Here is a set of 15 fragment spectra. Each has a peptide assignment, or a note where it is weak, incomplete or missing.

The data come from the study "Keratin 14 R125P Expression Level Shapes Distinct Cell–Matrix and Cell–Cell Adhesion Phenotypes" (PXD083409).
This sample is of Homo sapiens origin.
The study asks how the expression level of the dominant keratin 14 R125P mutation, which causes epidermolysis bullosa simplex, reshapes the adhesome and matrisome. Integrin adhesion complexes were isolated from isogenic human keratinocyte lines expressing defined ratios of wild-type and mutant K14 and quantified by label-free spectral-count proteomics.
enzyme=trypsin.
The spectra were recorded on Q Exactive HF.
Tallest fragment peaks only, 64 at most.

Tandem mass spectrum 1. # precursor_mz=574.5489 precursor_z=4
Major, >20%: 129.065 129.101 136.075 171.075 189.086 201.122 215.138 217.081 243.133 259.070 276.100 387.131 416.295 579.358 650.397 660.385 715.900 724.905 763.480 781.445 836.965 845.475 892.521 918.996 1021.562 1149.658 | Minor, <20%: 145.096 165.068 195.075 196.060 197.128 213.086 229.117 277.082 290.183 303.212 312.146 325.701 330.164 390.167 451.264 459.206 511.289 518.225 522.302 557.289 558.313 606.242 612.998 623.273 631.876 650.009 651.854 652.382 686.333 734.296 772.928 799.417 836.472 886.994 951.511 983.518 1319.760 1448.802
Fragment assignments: 579.358 [y4], 290.183 [y4^2+], 650.397 [y5 +A], 325.701 [y5^2+], 763.480 [y6 +L], 892.521 [y7 +E], 1021.562 [y8 +E], 511.289 [y8^2+], 1149.658 [y9 +K], 631.876 [y10^2+ +L], 1319.760 [y11 +G], 660.385 [y11^2+], 1448.802 [y12 +E], 724.905 [y12^2+], 781.445 [y13^2+ +I], 845.475 [y14^2+ +Q], 918.996 [y15^2+ +M[Oxidation]], 612.998 [y15^3+], 983.518 [y16^2+ +E], 217.081 [b2 +TD], 330.164 [b3 +L], 459.206 [b4 +E], 606.242 [b5 +M[Oxidation]], 734.296 [b6 +Q], 129.101 [y1-H2O], 715.900 [y12-H2O^2+], 772.928 [y13-NH3^2+], 836.472 [y14-H2O^2+], 836.965 [y14-NH3^2+], 886.994 [y15-CH4SO^2+], 189.086 [a2], 201.122 [internal-DL-CO], 215.138 [internal-LE-CO], 229.117 [internal-DL], 243.133 [internal-LE], 276.100 [internal-M[Oxidation]Q], 136.075 [immonium Y]
Top hit: TDLEM[Oxidation]QIEGLKEELAYLK[Formyl]K (85%)
Formula: C101H167N23O35S; Calculated mass: 2294.1716 Da; Precursor error: -2.2 ppm; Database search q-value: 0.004; Stretches of unproven order: T1-D2, Y16-K19

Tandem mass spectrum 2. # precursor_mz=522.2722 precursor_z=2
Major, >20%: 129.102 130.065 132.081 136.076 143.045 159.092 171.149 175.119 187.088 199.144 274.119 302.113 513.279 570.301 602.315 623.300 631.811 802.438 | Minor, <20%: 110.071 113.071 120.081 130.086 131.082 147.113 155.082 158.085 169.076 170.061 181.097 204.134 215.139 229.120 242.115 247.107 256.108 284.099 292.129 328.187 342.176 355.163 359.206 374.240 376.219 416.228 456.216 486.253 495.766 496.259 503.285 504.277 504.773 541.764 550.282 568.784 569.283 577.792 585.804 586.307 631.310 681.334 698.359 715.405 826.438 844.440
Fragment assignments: 147.113 [y1 +K], 204.134 [y2 +G], 374.240 [y4 +GL], 503.285 [y5 +E], 802.438 [y8 +AEV], 242.115 [b2 +[Acetyl]-AQ], 129.102 [y1-H2O], 130.086 [y1-NH3], 486.253 [y5-NH3]
Top hit: [Acetyl]-AQAEVEGLGK (40%)

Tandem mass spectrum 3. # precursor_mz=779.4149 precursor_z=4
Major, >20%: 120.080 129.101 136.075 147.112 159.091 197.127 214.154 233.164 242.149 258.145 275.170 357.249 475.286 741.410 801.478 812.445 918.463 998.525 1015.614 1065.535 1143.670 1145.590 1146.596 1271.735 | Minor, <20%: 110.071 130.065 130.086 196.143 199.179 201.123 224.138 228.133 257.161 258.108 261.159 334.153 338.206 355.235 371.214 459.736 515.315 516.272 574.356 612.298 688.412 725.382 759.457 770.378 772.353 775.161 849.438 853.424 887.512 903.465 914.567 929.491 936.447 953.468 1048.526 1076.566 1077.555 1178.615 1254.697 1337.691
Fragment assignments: 147.112 [y1 +K], 275.170 [y2 +Q], 918.463 [y7], 459.736 [y7^2+], 1065.535 [y8 +F], 1178.615 [y9 +L], 242.149 [b2 +QL], 355.235 [b3 +L], 1337.691 [b12], 129.101 [y1-H2O], 130.086 [y1-NH3], 257.161 [y2-H2O], 258.145 [y2-NH3], 224.138 [b2-H2O], 338.206 [b3-NH3], 853.424 [b8-NH3], 903.465 [b17-H2O^2+], 214.154 [a2], 228.133 [internal-IGG], 110.071 [immonium H], 120.080 [immonium F], 136.075 [immonium Y]
Top hit: QLLLTADDRVN[Deamidated]PC[Carbamidomethyl]IGGVILFHETLYQK (65%) or QLLLTADDRVNPC[Carbamidomethyl]IGGVILFHETLYQK via the M+1 peak (10%)
The extra dalton could be deamidation or an isotope peak.

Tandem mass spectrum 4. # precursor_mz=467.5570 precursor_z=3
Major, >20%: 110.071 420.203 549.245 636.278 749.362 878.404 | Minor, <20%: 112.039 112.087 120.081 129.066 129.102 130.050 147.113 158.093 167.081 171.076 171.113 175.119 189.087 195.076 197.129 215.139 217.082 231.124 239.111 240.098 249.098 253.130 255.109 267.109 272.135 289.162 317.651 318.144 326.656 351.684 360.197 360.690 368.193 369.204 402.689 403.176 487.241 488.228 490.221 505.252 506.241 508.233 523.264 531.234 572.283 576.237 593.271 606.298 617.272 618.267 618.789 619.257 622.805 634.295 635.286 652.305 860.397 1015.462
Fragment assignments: 175.119 [y1 +R], 289.162 [y2 +N], 420.203 [y3 +M], 549.245 [y4 +E], 636.278 [y5 +S], 749.362 [y6 +I], 878.404 [y7 +E], 1015.462 [y8 +H], 508.233 [y8^2+], 572.283 [y9^2+ +K], 622.805 [y10^2+ +T], 523.264 [b4], 652.305 [b5 +E], 326.656 [b5^2+], 158.093 [y1-NH3], 272.135 [y2-NH3], 403.176 [y3-NH3], 531.234 [y4-H2O], 618.267 [y5-H2O], 619.257 [y5-NH3], 860.397 [y7-H2O], 240.098 [b2-H2O], 368.193 [b3-H2O], 505.252 [b4-H2O], 506.241 [b4-NH3], 253.130 [b4-H2O^2+], 634.295 [b5-H2O], 317.651 [b5-H2O^2+], 318.144 [b5-NH3^2+], 129.066 [a1], 189.087 [internal-SE-CO], 217.082 [internal-SE], 249.098 [internal-HE-H2O], 267.109 [internal-HE], 110.071 [immonium H], 112.087 [immonium R-NH3]
Top hit: [Acetyl]-NTKHEISEMNR (90%)
Formula: C56H93N19O21S; Calculated mass: 1399.6514 Da; Precursor error: -1.6 ppm; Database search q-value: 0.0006; Stretches of unproven order: none

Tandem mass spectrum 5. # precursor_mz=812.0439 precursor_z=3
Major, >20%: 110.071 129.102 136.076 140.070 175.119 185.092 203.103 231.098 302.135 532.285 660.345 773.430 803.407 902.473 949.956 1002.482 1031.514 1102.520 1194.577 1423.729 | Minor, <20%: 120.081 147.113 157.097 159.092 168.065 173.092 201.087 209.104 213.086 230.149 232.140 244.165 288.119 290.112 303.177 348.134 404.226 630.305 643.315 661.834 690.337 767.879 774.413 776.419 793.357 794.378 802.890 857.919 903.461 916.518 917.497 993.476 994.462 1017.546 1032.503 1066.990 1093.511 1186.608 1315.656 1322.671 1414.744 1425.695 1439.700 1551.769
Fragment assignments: 175.119 [y1 +R], 232.140 [y2 +G], 303.177 [y3 +A], 404.226 [y4 +T], 532.285 [y5 +Q], 660.345 [y6 +Q], 773.430 [y7 +L], 902.473 [y8 +E], 1031.514 [y9 +E], 1194.577 [y10 +Y], 1322.671 [y11 +K], 661.834 [y11^2+], 1423.729 [y12 +T], 1551.769 [y13 +Q], 857.919 [y14^2+ +Y], 1002.482 [y16^2+ +SW[Oxidation]], 1066.990 [y17^2+ +E], 1102.520 [y18^2+ +A], 231.098 [b2 +TE], 302.135 [b3 +A], 643.315 [y6-NH3], 767.879 [y13-NH3^2+], 949.956 [y15-H2O^2+], 993.476 [y16-H2O^2+], 1093.511 [y18-H2O^2+], 213.086 [b2-H2O], 203.103 [a2], 173.092 [internal-TA], 201.087 [internal-EA], 230.149 [internal-TK], 288.119 [internal-AES], 290.112 [internal-SW[Oxidation]], 136.076 [immonium Y], 159.092 [immonium W]
Top hit: TEAESW[Oxidation]YQTKYEELQQTAGR (75%)

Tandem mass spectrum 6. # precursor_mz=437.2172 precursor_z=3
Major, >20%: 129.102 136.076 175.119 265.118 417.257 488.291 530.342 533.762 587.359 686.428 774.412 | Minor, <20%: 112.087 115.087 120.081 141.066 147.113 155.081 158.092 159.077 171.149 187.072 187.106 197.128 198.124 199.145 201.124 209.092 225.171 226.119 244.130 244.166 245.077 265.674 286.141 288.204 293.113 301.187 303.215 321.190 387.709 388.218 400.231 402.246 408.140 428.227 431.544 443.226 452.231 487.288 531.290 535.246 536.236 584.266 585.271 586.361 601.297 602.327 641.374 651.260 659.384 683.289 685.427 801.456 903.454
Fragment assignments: 175.119 [y1 +R], 303.215 [y2 +K], 417.257 [y3 +N], 530.342 [y4 +I], 265.674 [y4^2+], 659.384 [y5 +E], 774.412 [y6 +D], 387.709 [y6^2+], 903.454 [y7 +E], 452.231 [y7^2+], 533.762 [y8^2+ +Y], 244.130 [b2 +N[Deamidated]K], 536.236 [b4 +YE], 651.260 [b5 +D], 158.092 [y1-NH3], 400.231 [y3-NH3], 641.374 [y5-H2O], 321.190 [y5-H2O^2+], 443.226 [y7-H2O^2+], 226.119 [b2-H2O], 431.544 [prec-NH3^3+], 245.077 [internal-ED], 265.118 [internal-YE-CO], 293.113 [internal-YE], 408.140 [internal-YED], 112.087 [immonium R-NH3], 136.076 [immonium Y]
Top hit: N[Deamidated]KYEDEINKR (98%)
Formula: C55H88N16O21; Calculated mass: 1308.6310 Da; Precursor error: -0.9 ppm; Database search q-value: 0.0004; Stretches of unproven order: N1-K2

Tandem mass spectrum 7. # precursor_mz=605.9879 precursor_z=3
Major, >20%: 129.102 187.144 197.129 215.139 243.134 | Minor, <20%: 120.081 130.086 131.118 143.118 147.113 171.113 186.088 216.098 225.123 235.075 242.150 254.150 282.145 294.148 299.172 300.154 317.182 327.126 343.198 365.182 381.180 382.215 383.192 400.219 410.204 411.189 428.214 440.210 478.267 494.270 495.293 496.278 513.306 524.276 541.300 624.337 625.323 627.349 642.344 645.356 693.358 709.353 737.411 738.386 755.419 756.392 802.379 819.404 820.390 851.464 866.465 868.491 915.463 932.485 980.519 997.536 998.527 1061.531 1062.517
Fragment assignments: 147.113 [y1 +K], 294.148 [y2 +M[Oxidation]], 381.180 [y3 +S], 494.270 [y4 +L], 819.404 [y7 +QS[Dehydrated]Q], 410.204 [y7^2+], 932.485 [y8 +L], 1061.531 [y9 +E], 215.139 [b2 +TL], 343.198 [b3 +Q], 400.219 [b4 +G], 513.306 [b5 +L], 642.344 [b6 +E], 129.102 [y1-H2O], 130.086 [y1-NH3], 317.182 [y3-CH4SO], 627.349 [y6-CH4SO], 802.379 [y7-NH3], 868.491 [y8-CH4SO], 915.463 [y8-NH3], 997.536 [y9-CH4SO], 197.129 [b2-H2O], 383.192 [b4-NH3], 495.293 [b5-H2O], 496.278 [b5-NH3], 624.337 [b6-H2O], 625.323 [b6-NH3], 737.411 [b7-H2O], 866.465 [b8-H2O], 980.519 [b9-NH3], 187.144 [a2], 143.118 [internal-GL-CO], 171.113 [internal-GL], 186.088 [internal-QG], 225.123 [internal-LE-H2O], 235.075 [internal-SM[Oxidation]], 242.150 [internal-LQ], 243.134 [internal-LE], 282.145 [internal-GLE-H2O], 299.172 [internal-LQG], 300.154 [internal-GLE], 428.214 [internal-QGLE]
Top hit: TLQGLEIELQS[Dehydrated]QLSM[Oxidation]K (25%) or TIQGLEIELQS[Dehydrated]QLSM[Oxidation]K (25%) or TLQGLEIE[Dehydrated]LQSQLSM[Oxidation]K (15%)

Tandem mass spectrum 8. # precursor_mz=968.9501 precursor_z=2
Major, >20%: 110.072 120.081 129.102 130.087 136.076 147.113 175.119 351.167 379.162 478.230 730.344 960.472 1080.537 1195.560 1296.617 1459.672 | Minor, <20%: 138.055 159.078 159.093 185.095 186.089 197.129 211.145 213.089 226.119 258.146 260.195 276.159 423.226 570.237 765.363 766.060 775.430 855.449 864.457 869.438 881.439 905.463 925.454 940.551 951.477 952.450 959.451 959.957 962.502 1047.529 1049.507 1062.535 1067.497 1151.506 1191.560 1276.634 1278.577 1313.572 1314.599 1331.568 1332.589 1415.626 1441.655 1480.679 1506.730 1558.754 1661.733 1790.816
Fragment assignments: 147.113 [y1 +K], 276.159 [y2 +E], 423.226 [y3 +F], 864.457 [y7], 1080.537 [y9 +SE], 1195.560 [y10 +D], 1296.617 [y11 +T], 1459.672 [y12 +Y], 730.344 [y12^2+], 1558.754 [y13 +V], 379.162 [b4], 478.230 [b5 +V], 1415.626 [b13], 1661.733 [b15 +VF], 1790.816 [b16 +E], 129.102 [y1-H2O], 130.087 [y1-NH3], 258.146 [y2-H2O], 1062.535 [y9-H2O], 1278.577 [y11-H2O], 1441.655 [y12-H2O], 351.167 [a4], 959.957 [prec-H2O^2+], 120.081 [immonium F], 136.076 [immonium Y]
Top hit: GGELVYTDSEARDVFEK with a sodium ion in place of a proton (+21.982 Da); the site is not settled (90%)

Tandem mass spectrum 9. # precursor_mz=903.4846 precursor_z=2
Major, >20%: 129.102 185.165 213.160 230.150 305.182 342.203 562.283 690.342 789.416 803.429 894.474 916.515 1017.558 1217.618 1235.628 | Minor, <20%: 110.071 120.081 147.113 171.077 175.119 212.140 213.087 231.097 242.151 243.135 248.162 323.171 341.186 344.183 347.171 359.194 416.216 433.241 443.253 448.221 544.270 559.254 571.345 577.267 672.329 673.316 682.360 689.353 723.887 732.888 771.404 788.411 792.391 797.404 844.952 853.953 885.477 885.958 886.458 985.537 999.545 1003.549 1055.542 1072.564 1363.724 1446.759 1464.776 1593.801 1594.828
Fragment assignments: 147.113 [y1 +K], 248.162 [y2 +T], 305.182 [y3 +G], 433.241 [y4 +Q], 562.283 [y5 +E], 690.342 [y6 +Q], 803.429 [y7 +L], 916.515 [y8 +L], 1017.558 [y9 +T], 1235.628 [y10 +W[Dioxidation]], 1363.724 [y11 +K], 682.360 [y11^2+], 1464.776 [y12 +T], 732.888 [y12^2+], 1593.801 [y13 +E], 797.404 [y13^2+], 853.953 [y14^2+ +L], 213.160 [b2 +VL], 342.203 [b3 +E], 443.253 [b4 +T], 571.345 [b5 +K], 789.416 [b6 +W[Dioxidation]], 1003.549 [b8 +TL], 129.102 [y1-H2O], 230.150 [y2-H2O], 416.216 [y4-NH3], 544.270 [y5-H2O], 672.329 [y6-H2O], 673.316 [y6-NH3], 999.545 [y9-H2O], 1217.618 [y10-H2O], 1446.759 [y12-H2O], 723.887 [y12-H2O^2+], 788.411 [y13-H2O^2+], 844.952 [y14-H2O^2+], 771.404 [b6-H2O], 985.537 [b8-H2O], 185.165 [a2], 894.474 [prec-H2O^2+], 213.087 [internal-ET-H2O], 231.097 [internal-ET], 242.151 [internal-LQ], 243.135 [internal-LE], 344.183 [internal-LET], 347.171 [internal-KW[Dioxidation]], 359.194 [internal-ETK], 448.221 [internal-TKW[Dioxidation]], 577.267 [internal-ETKW[Dioxidation]]
Top hit: VLETKW[Dioxidation]TLLQEQGTK (90%)
Formula: C80H132N20O27; Calculated mass: 1804.9571 Da; Precursor error: -1.3 ppm; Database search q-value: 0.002; Stretches of unproven order: none

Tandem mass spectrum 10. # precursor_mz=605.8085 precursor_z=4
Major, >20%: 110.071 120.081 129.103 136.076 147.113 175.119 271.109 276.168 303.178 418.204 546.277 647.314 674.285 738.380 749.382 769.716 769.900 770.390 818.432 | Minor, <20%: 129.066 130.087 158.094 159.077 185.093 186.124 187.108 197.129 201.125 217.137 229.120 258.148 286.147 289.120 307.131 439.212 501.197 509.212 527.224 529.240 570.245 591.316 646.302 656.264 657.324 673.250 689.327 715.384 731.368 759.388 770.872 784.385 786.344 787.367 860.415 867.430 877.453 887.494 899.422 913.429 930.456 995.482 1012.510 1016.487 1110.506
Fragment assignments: 175.119 [y1 +R], 276.168 [y2 +T], 591.316 [y5 +TVD], 738.380 [y6 +F], 867.430 [y7 +E], 995.482 [y8 +Q], 1110.506 [y9 +D], 731.368 [y19^3+], 769.716 [y20^3+ +N[Deamidated]], 229.120 [b2 +LN[Deamidated]], 749.382 [b20^3+], 158.094 [y1-NH3], 689.327 [y12-NH3^2+], 201.125 [a2], 258.148 [a3], 120.081 [immonium F]
Top hit: LN[Deamidated]GLENRVEVGKDQEFTVDTR (90%)
Formula: C102H166N30O38; Calculated mass: 2419.1979 Da; Precursor error: +2.9 ppm; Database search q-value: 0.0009; Stretches of unproven order: G3-K12, T17-D19

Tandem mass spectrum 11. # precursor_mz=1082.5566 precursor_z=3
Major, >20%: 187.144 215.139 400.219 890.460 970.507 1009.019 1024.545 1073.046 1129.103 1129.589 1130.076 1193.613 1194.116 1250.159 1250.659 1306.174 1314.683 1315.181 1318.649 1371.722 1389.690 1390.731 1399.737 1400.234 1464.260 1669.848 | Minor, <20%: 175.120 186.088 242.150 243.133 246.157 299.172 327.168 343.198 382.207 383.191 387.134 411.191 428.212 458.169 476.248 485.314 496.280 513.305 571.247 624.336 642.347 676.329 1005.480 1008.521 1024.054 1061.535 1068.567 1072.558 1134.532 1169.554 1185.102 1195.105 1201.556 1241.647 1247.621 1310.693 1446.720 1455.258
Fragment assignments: -
Top hit: none found

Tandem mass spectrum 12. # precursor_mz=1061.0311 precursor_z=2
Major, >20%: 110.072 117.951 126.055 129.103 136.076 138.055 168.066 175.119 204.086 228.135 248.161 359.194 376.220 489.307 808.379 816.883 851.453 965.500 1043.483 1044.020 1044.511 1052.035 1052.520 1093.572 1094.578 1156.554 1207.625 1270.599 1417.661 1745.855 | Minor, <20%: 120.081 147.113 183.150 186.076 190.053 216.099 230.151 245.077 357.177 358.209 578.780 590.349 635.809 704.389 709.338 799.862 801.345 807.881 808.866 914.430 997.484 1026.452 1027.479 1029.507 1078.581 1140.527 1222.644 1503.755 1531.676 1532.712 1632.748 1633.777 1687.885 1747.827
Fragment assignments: -
Top hit: no confident match

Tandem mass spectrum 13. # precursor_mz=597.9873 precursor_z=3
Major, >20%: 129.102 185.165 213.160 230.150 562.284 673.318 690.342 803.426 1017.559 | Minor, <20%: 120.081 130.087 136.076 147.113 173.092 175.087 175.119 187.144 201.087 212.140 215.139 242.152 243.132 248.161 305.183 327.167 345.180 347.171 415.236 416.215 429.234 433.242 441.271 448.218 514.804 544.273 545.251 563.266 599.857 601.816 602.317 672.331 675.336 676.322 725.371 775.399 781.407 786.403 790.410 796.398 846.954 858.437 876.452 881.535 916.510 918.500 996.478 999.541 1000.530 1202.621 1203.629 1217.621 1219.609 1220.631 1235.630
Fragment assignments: 147.113 [y1 +K], 248.161 [y2 +T], 305.183 [y3 +G], 433.242 [y4 +Q], 562.284 [y5 +E], 690.342 [y6 +Q], 803.426 [y7 +L], 916.510 [y8 +L], 1017.559 [y9 +T], 1235.630 [y10 +W[Dioxidation]], 790.410 [y13^2+ +DTK], 213.160 [b2 +VL], 429.234 [b4 +DT], 775.399 [b6 +KW[Dioxidation]], 876.452 [b7 +T], 129.102 [y1-H2O], 130.087 [y1-NH3], 230.150 [y2-H2O], 416.215 [y4-NH3], 544.273 [y5-H2O], 672.331 [y6-H2O], 673.318 [y6-NH3], 786.403 [y7-NH3], 999.541 [y9-H2O], 1000.530 [y9-NH3], 1217.621 [y10-H2O], 858.437 [b7-H2O], 185.165 [a2], 187.144 [internal-TL-CO], 215.139 [internal-TL], 242.152 [internal-LQ], 327.167 [internal-DTK-H2O], 345.180 [internal-DTK], 347.171 [internal-KW[Dioxidation]], 448.218 [internal-TKW[Dioxidation]]
Top hit: VLDTKW[Dioxidation]TLLQEQGTK (90%)
Formula: C79H130N20O27; Calculated mass: 1790.9414 Da; Precursor error: -0.8 ppm; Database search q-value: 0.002; Stretches of unproven order: V1-L2, D3-T4

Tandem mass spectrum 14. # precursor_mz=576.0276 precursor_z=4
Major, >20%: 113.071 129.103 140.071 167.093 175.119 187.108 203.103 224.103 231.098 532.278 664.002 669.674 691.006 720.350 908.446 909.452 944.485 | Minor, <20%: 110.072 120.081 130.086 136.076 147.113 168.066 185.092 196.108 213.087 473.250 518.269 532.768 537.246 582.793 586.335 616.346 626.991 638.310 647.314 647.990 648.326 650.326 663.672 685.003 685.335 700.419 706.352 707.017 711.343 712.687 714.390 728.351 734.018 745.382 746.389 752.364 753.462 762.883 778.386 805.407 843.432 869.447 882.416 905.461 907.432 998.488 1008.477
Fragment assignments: 175.119 [y1 +R], 537.246 [y4 +QM[Oxidation]S], 650.326 [y5 +L], 778.386 [y6 +Q], 907.432 [y7 +E], 1008.477 [y8 +T], 647.990 [y16^3+], 691.006 [y17^3+ +E], 734.018 [y18^3+ +E], 231.098 [b2 +TE], 647.314 [b11^2+], 473.250 [y4-CH4SO], 586.335 [y5-CH4SO], 714.390 [y6-CH4SO], 843.432 [y7-CH4SO], 944.485 [y8-CH4SO], 213.087 [b2-H2O], 638.310 [b11-H2O^2+], 203.103 [a2], 110.072 [immonium H], 648.326 [y16^3+ 13C]
Top hit: TEELNREVAGH[Carbamidomethyl]TEQLQM[Oxidation]SR (60%)

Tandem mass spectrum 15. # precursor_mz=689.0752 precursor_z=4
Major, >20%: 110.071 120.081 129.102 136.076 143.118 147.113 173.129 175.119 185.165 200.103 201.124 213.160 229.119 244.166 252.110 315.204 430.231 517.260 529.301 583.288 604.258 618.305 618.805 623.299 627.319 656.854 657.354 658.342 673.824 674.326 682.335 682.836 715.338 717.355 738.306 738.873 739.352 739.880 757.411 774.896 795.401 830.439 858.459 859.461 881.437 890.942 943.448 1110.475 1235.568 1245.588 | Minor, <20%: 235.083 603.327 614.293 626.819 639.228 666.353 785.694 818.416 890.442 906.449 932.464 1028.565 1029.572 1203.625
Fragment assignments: 175.119 [y1 +R], 666.353 [y5], 795.401 [y6 +E], 932.464 [y7 +H], 517.260 [y8^2+ +T], 1245.588 [y10 +PN[Deamidated]], 623.299 [y10^2+], 785.694 [y20^3+], 213.160 [b2 +VL], 614.293 [y10-H2O^2+], 185.165 [a2], 110.071 [immonium H], 120.081 [immonium F], 136.076 [immonium Y]
Top hit: VLADPSDDTKGFFDPN[Deamidated]THENLTYR (85%)
Formula: C121H177N31O43; Calculated mass: 2752.2617 Da; Precursor error: +3.6 ppm; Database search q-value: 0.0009; Stretches of unproven order: V1-L2, A3-D4, P5-D14, P15-N16, N20-Y23